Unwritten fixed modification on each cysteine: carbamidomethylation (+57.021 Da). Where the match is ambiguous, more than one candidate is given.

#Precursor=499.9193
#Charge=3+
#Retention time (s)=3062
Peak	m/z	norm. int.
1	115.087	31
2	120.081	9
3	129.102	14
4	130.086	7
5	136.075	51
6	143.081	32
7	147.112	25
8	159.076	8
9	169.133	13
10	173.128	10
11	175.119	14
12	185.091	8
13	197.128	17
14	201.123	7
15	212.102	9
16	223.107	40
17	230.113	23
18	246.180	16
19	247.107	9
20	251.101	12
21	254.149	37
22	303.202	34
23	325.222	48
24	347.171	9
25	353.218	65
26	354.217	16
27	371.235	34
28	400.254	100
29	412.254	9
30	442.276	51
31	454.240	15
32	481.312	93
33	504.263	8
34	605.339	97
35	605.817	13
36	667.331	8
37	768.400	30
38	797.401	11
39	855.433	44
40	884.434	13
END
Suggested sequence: TGEPPNNYITHVR
Match confidence: fairly confident, 90%
Modifications: none | Chemical formula: C65H100N20O21 | Theoretical neutral mass: 1496.7372 Da | Backbone bonds with an ion: 3 of 12 | Precursor neutral mass: 1496.736 Da
Interpreted peaks: y1 175.119, y10 2+ 605.817, b2 159.076, Y immonium 136.075

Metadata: Proteins were subjected to digestion with trypsin. Ions fragmented via HCD.